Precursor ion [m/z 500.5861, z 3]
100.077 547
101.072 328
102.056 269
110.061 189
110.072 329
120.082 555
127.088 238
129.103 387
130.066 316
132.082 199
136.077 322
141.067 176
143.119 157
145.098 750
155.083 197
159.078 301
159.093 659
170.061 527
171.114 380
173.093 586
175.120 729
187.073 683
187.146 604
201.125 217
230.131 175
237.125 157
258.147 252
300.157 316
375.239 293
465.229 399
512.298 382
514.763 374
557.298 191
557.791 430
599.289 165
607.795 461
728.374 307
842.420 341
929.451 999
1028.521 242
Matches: {"ATLGEVSNSEHSLR": 0.99}
PTMs: none; Formula: C61H102N20O24; Error: -0.7 ppm; Explained intensity: 59%; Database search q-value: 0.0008; Neutral mass: 1498.736 Da; Residues whose order the peaks leave open: A1-T2, G4-E5, S9-E10, S12-L13
Peak assignments:
* 102.06 = imm E
* 110.07 = imm H
* 143.12 = LG-28 internal
* 145.10 = a2
* 155.08 = b2-18
* 159.08 = GE-28 internal
* 171.11 = LG internal
* 173.09 = b2
* 175.12 = y1
* 187.07 = GE internal
* 201.13 = SL internal
* 300.16 = LGE internal
* 375.24 = y3
* 465.23 = y8(2+)
* 512.30 = y4
* 514.76 = y9(2+)
* 599.29 = y11-17(2+)
* 607.80 = y11(2+)
* 728.37 = y6
* 842.42 = y7
* 929.45 = y8
* 1028.52 = y9

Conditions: The proteins underwent trypsin digestion. These are HCD spectra acquired on Q Exactive HF.